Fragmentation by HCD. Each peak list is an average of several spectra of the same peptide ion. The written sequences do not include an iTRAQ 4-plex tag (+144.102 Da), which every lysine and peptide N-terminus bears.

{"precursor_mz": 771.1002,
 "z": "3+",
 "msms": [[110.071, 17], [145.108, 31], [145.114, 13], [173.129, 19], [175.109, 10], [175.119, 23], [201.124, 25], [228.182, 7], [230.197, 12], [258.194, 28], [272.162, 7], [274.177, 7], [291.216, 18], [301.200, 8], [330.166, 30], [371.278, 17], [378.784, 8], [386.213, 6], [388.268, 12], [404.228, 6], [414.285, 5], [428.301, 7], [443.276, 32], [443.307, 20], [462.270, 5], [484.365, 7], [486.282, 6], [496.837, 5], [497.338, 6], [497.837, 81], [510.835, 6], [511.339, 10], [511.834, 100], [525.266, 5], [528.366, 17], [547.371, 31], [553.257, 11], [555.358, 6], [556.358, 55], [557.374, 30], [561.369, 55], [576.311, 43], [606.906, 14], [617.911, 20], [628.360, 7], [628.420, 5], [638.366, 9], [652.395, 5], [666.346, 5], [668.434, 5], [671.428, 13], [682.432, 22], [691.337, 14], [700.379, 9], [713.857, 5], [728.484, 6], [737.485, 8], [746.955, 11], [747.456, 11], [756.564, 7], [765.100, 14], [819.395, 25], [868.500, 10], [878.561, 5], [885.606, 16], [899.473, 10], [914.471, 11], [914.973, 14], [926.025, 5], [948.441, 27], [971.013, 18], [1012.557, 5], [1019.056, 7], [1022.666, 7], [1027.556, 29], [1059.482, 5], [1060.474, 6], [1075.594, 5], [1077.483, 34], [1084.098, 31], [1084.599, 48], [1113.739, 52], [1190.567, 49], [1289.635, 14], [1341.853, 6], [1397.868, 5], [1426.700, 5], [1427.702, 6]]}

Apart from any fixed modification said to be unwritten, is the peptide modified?
None.

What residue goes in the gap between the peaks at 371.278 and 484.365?
Between the peaks lies a gap of 113.087, matching leucine or isoleucine (L/I), for which the residue mass is 113.084.

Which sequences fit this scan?
IILKEHVLEEQDNSSIR (99%)

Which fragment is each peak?
m/z 175.119: y1
m/z 462.270: y4
m/z 576.311: y5
m/z 691.337: y6
m/z 819.395: y7
m/z 948.441: y8
m/z 1077.483: y9
m/z 1190.567: y10
m/z 1289.635: y11
m/z 1426.700: y12
m/z 713.857: y12++
m/z 914.471: y14++
m/z 971.013: y15++
m/z 1027.556: y16++
m/z 258.194: b1
m/z 371.278: b2
m/z 484.365: b3
m/z 756.564: b4
m/z 378.784: b4++
m/z 885.606: b5
m/z 443.307: b5++
m/z 1022.666: b6
m/z 511.834: b6++
m/z 561.369: b7++
m/z 617.911: b8++
m/z 682.432: b9++
m/z 746.955: b10++
m/z 868.500: b12++
m/z 1012.557: b15++
m/z 1059.482: y9-H2O
m/z 230.197: a1
m/z 765.100: precursor-H2O+++
m/z 173.129: internal SI-CO
m/z 201.124: internal SI
m/z 628.420: internal ILKE
m/z 652.395: internal LKEH
m/z 110.071: immonium H
m/z 145.108: whole tag
m/z 747.456: b10++ 13C
m/z 914.973: y14++ 13C
m/z 1060.474: y9-H2O 13C
m/z 1427.702: y12 13C

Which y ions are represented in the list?
y1, y4, y5, y6, y7, y8, y9, y10, y11, y12, y14, y15 and y16.

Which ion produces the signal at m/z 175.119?
That's y1 at m/z 175.119, in other words the last residue (R), charge 1+.

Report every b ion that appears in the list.
b1, b2, b3, b4, b5, b6, b7, b8, b9, b10, b12 and b15.